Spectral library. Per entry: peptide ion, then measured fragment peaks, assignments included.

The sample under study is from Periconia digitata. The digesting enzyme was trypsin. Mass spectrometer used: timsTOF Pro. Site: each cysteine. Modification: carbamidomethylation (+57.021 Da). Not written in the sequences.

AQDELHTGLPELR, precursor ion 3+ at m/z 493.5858
1390.686 ... 999 "y12-NH3"
1279.648 ... 883 "y11"
1407.708 ... 544 "y12"
684.395 ... 351 "y6"
785.450 ... 325 "y7"
514.287 ... 284 "y4"
1261.640 ... 264 "y11-H2O"
922.510 ... 198 "y8"
627.368 ... 98 "y5"
894.412 ... 96
606.237 ... 89
1479.744 ... 87
641.332 ... 79
696.854 ... 73
764.310 ... 71
515.298 ... 63
686.343 ... 61
748.345 ... 57
795.419 ... 52
482.571 ... 50
908.418 ... 47
460.728 ... 47
448.646 ... 46
766.372 ... 45
694.318 ... 42 "b6"
1428.633 ... 41
645.027 ... 41
614.809 ... 38
667.305 ... 37
315.125 ... 37 "b3"
787.624 ... 36
738.368 ... 35
963.361 ... 34
583.314 ... 34
858.404 ... 34
565.265 ... 33
487.905 ... 33 "p-NH3+++"
485.187 ... 33
965.453 ... 32 "b9"
630.849 ... 30
823.290 ... 30
565.183 ... 30
587.811 ... 29
452.752 ... 29 "y8-H2O++"
1035.595 ... 29 "y9"
975.464 ... 29
375.171 ... 28
578.246 ... 28
696.051 ... 26
518.295 ... 26 "y9++"
467.222 ... 26
653.303 ... 25
495.205 ... 25
458.237 ... 24
388.180 ... 24
872.345 ... 24
785.332 ... 23
422.175 ... 23
288.031 ... 23
428.673 ... 22
522.303 ... 22
469.196 ... 22
512.246 ... 21
455.458 ... 21
Match confidence: 0.99

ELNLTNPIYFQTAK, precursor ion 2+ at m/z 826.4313
967.517 ... 999 "y8"
1651.854 ... 859 "p"
1081.564 ... 456 "y9"
1409.725 ... 309 "y12"
1182.609 ... 295 "y10"
1616.804 ... 290
1634.839 ... 231
828.402 ... 213
571.303 ... 194 "b5"
357.169 ... 189 "b3"
757.382 ... 173 "y6"
1306.632 ... 170
817.428 ... 170 "p-H2O++"
667.341 ... 131 "b6-H2O"
1392.688 ... 117 "y12-NH3"
1295.697 ... 117 "y11"
650.306 ... 115
470.259 ... 105 "b4"
594.322 ... 105 "y5"
339.167 ... 89 "b3-H2O"
442.266 ... 83 "a4"
641.321 ... 82
425.229 ... 78
592.812 ... 77
489.168 ... 76
685.361 ... 74 "b6"
537.234 ... 65
897.484 ... 63
711.341 ... 61
622.315 ... 57
705.867 ... 55
1023.535 ... 52
553.287 ... 52 "b5-H2O"
850.465 ... 51
543.311 ... 46 "a5"
920.419 ... 44
832.416 ... 44
1326.583 ... 44
855.217 ... 43
1184.606 ... 42
828.925 ... 42
895.478 ... 42 "b8"
870.456 ... 41 "y7"
808.427 ... 40
657.347 ... 39 "a6"
1222.964 ... 39
424.253 ... 38
588.239 ... 37
804.239 ... 37
804.399 ... 36
819.365 ... 36
1205.608 ... 36 "b10"
1064.510 ... 35
388.140 ... 35
540.270 ... 34
762.327 ... 33
547.249 ... 33
760.388 ... 33
864.423 ... 33
916.935 ... 33
767.397 ... 31
440.215 ... 31
508.240 ... 31
688.351 ... 31
Match confidence: 0.99